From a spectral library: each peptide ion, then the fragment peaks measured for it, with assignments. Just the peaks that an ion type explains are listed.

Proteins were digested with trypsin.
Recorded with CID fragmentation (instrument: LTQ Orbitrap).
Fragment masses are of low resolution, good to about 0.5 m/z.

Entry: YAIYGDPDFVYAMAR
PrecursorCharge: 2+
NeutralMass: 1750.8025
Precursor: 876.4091
mz_array: [348.1, 377.2, 448.3, 483.2, 511.2, 540.3, 568.2, 611.3, 612.3, 655.2, 665.2, 666.4, 683.3, 684.3, 703.0, 710.3, 711.4, 759.6, 857.4, 858.6, 972.5, 1042.4, 1043.4, 1069.5, 1070.5, 1141.4, 1142.4, 1184.5, 1185.5, 1241.5, 1242.5, 1375.5, 1376.5, 1404.5, 1405.6]
intensity_array: [5.5, 3.3, 7.3, 6.0, 4.5, 2.8, 2.8, 21.3, 4.4, 3.6, 4.7, 1.8, 25.1, 5.4, 22.1, 8.6, 1.5, 31.6, 9.3, 4.7, 2.8, 4.2, 1.7, 100.0, 42.9, 9.6, 4.9, 22.8, 9.4, 59.1, 27.0, 3.5, 1.9, 36.0, 19.9]
annotation: ["b3", "y3", "y4", "a4", "b4", "a5", "b5", "y5", "y5 M+1", "a6", "b6-H2O", "b6-H2O M+1", "b6", "b6 M+1", "y12(2+)", "y6", "y6 M+1", "y13(2+)", "y7", "y7 M+1", "y8", "b9", "b9 M+1", "y9", "y9 M+1", "b10", "b10 M+1", "y10", "y10 M+1", "y11", "y11 M+1", "b12", "b12 M+1", "y12", "y12 M+1"]
Confidence: very high, 99%

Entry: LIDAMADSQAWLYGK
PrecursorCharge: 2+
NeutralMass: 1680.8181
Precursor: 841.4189
mz_array: [342.2, 367.2, 368.3, 385.2, 413.3, 480.3, 481.3, 526.2, 544.2, 545.3, 597.3, 615.3, 616.4, 666.4, 667.4, 712.2, 728.5, 730.3, 731.3, 737.4, 738.4, 817.2, 865.5, 866.5, 927.4, 945.3, 946.4, 952.4, 953.5, 998.3, 1016.4, 1017.4, 1049.5, 1050.6, 1067.4, 1068.5, 1120.4, 1138.5, 1139.5, 1184.4, 1202.4, 1203.4, 1269.5, 1270.5, 1315.5, 1316.5, 1340.5, 1341.6, 1455.6, 1456.7, 1460.5, 1461.5, 1478.5, 1479.6, 1535.6, 1536.6]
intensity_array: [6.3, 62.0, 6.9, 3.5, 10.2, 78.0, 9.2, 4.6, 14.5, 3.6, 3.2, 24.1, 4.5, 63.4, 12.3, 3.9, 8.5, 22.8, 4.1, 42.9, 8.9, 14.1, 12.1, 3.2, 6.6, 22.1, 6.1, 41.9, 11.8, 12.8, 49.1, 12.9, 8.3, 4.6, 75.9, 20.8, 6.4, 84.7, 31.4, 18.8, 73.4, 27.1, 23.3, 11.2, 71.2, 28.9, 9.8, 6.2, 23.6, 6.8, 18.8, 8.7, 100.0, 45.3, 7.3, 4.4]
annotation: ["b3", "y3", "y3 M+1", "a4", "b4", "y4", "y4 M+1", "b5-H2O", "b5", "b5 M+1", "b6-H2O", "b6", "b6 M+1", "y5", "y5 M+1", "b7-H2O", "y13(2+)", "b7", "b7 M+1", "y6", "y6 M+1", "b8", "y7", "y7 M+1", "b9-H2O", "b9", "b9 M+1", "y8", "y8 M+1", "b10-H2O", "b10", "b10 M+1", "y9-H2O", "y9-H2O M+1", "y9", "y9 M+1", "y10-H2O", "y10", "y10 M+1", "b11-H2O", "b11", "b11 M+1", "y11", "y11 M+1", "b12", "b12 M+1", "y12", "y12 M+1", "y13", "y13 M+1", "b13-H2O", "b13-H2O M+1", "b13", "b13 M+1", "b14", "b14 M+1"]
Confidence: very high, 99%

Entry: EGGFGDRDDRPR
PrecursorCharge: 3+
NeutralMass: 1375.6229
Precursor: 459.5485
mz_array: [175.2, 214.7, 254.2, 272.3, 407.9, 448.3, 453.7, 816.3, 817.3, 834.4, 835.3]
intensity_array: [2.6, 14.2, 2.8, 100.0, 14.8, 6.8, 45.7, 21.0, 12.3, 13.2, 5.1]
annotation: ["y1", "y3(2+)", "y2-H2O", "y2", "y6(2+)", "b5", "precursor-H2O(3+)", "b8-H2O", "b8-H2O M+1", "b8", "b8 M+1"]
Confidence: very high, 99%

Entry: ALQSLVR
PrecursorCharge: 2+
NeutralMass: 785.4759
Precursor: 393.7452
mz_array: [157.1, 175.0, 185.0, 274.2, 292.8, 301.7, 313.2, 358.2, 384.8, 387.2, 474.2, 475.2, 495.2, 496.0, 513.3, 602.4, 603.3, 612.3]
intensity_array: [15.6, 8.7, 24.0, 19.6, 24.5, 49.8, 13.5, 3.1, 62.9, 8.8, 65.0, 3.1, 4.7, 1.3, 10.4, 100.0, 4.7, 8.1]
annotation: ["a2 or y1-H2O", "y1", "b2", "y2", "y5-H2O(2+)", "y5(2+)", "b3", "y6(2+)", "precursor-H2O(2+)", "y3", "y4", "y4 M+1", "b5-H2O", "b5-H2O M+1", "b5", "y5", "y5 M+1", "b6"]
Confidence: very high, 99%

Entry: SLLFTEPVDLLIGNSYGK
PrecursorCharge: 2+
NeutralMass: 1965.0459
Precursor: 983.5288
mz_array: [443.2, 454.2, 455.2, 544.2, 562.2, 568.2, 569.2, 607.3, 625.3, 626.3, 673.3, 691.3, 692.3, 738.3, 739.4, 827.1, 851.4, 852.4, 869.4, 883.7, 887.4, 888.4, 964.5, 1079.5, 1080.5, 1097.4, 1098.4, 1115.5, 1116.6, 1210.5, 1211.6, 1228.5, 1229.6, 1257.5, 1258.6, 1259.6, 1275.6, 1276.6, 1341.6, 1342.6, 1404.6, 1405.6, 1505.7, 1506.6, 1512.6, 1513.7, 1599.7, 1600.7, 1652.7, 1653.6, 1744.9]
intensity_array: [2.2, 5.8, 1.3, 3.1, 3.8, 4.4, 1.7, 2.1, 40.3, 10.4, 21.3, 13.8, 3.4, 25.1, 8.3, 17.8, 14.2, 5.5, 3.5, 14.6, 4.5, 1.3, 8.3, 12.2, 5.4, 5.5, 2.7, 4.2, 2.0, 9.8, 4.8, 5.4, 3.0, 3.1, 4.0, 2.1, 100.0, 55.9, 9.5, 6.7, 15.6, 12.0, 15.7, 14.7, 3.6, 2.6, 3.2, 2.2, 4.2, 3.6, 2.1]
annotation: ["b4-H2O", "y4", "y4 M+1", "b5-H2O", "b5", "y5", "y5 M+1", "y6-H2O", "y6", "y6 M+1", "b6-H2O", "b6", "b6 M+1", "y7", "y7 M+1", "y15(2+)", "y8", "y8 M+1", "b8-H2O", "y16(2+)", "b8", "b8 M+1", "y9", "y10", "y10 M+1", "b10-H2O", "b10-H2O M+1", "b10", "b10 M+1", "b11-H2O", "b11-H2O M+1", "b11", "b11 M+1", "y12-H2O", "y12-NH3", "y12-NH3 M+1", "y12", "y12 M+1", "b12", "b12 M+1", "y13", "y13 M+1", "y14", "y14 M+1", "b14", "b14 M+1", "b15", "b15 M+1", "y15", "y15 M+1", "b16-H2O"]
Confidence: very high, 99%